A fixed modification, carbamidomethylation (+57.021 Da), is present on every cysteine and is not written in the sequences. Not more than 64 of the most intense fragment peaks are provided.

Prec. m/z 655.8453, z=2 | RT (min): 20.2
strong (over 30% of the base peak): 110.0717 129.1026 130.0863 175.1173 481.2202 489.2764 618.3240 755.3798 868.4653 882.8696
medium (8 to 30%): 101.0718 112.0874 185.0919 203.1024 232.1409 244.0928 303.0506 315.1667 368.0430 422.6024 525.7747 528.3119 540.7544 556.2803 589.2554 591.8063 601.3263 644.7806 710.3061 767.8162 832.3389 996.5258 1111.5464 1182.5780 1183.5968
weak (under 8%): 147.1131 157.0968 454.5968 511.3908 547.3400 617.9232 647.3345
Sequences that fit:
1. KADQLHESVQR, probability 99%
Formula: C54H91N19O19
Theoretical neutral mass: 1309.6739 Da
Bonds covered: 8 of 10
Order not fixed by the main ion series: S8-Q10
Interpreted peaks: {"imm(Q)": 101.0718, "imm(H)": 110.0717, "imm(R-NH3)": 112.0874, "y1": 175.1173, "DQ internal": 244.0928, "b3": 315.1667, "y4": 489.2764, "y9++": 556.2803, "y10++": 591.8063, "y5": 618.3240, "precursor-NH3++": 647.3345, "y6": 755.3798, "y7": 868.4653, "y8": 996.5258, "y9": 1111.5464, "y10": 1182.5780}

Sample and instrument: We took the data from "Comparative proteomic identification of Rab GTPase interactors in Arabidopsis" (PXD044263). The sample under study is from Arabidopsis thaliana. Sample conditions: strain: Col-0; material: roots; treatment: naphthyl acetic acid; dose: 5 µM; time: 3 days after treatment (17 days growth); medium: 0.3x Murashige and Skoog, 1% sucrose, liquid; extract: anti-GFP co-immunoprecipitation of crosslinked microsomes. Proteins were digested with trypsin. Spectra from Q Exactive.